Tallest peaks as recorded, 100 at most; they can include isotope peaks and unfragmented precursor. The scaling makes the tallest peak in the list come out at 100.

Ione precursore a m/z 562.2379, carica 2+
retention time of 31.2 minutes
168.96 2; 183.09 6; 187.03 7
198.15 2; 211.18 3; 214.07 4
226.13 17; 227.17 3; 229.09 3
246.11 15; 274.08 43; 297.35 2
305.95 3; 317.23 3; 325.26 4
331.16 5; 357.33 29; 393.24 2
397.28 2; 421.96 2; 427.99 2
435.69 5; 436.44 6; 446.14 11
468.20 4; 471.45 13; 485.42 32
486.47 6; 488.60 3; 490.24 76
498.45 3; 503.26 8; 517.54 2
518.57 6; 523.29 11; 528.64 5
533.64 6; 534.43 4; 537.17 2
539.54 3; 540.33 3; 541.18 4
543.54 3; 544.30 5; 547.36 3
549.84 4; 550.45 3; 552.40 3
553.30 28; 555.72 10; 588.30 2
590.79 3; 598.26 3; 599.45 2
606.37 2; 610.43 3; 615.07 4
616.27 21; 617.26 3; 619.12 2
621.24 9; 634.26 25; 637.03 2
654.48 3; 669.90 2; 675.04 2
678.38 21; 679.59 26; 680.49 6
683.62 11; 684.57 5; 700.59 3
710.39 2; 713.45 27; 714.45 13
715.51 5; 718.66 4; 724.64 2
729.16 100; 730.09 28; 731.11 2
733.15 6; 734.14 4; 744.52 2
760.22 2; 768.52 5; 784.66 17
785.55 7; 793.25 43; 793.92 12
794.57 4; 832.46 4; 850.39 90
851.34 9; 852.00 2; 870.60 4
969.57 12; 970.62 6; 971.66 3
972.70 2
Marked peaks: 246.11 = a2, 274.08 = b2, 331.16 = b3, 393.24 = y3, 446.14 = b4, 490.24 = y4, 503.26 = b5, 553.30 = prec-18^2, 616.27 = b6-18, 617.26 = b6-18+i, 621.24 = y5, 634.26 = b6, 678.38 = y6, 793.25 = y7, 850.39 = y8, 851.34 = y8+i
Suggested sequence: SWGDGMPSMR
P(correct): 99%
Modifications: none
Theoretical neutral mass: 1122.4586 Da
Source protein: Uncharacterized protein (Tb07.28B13.550, Q57WG6)
Residues: 470-479
Precursor neutral mass: 1122.461 Da
Order not fixed by the main ion series: S1-W2, S8-R10

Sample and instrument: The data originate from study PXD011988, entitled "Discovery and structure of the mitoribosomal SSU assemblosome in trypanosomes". Species sampled: Trypanosoma brucei brucei TREU927. The sample: strain: TREU927; material: affinity-purified mitoribosomal small subunit assembly intermediate. Enzyme used for proteolysis: trypsin. The mass spectrometer used for acquisition was LTQ Orbitrap Elite. Low-resolution MS/MS; allow 0.5 m/z on fragment masses.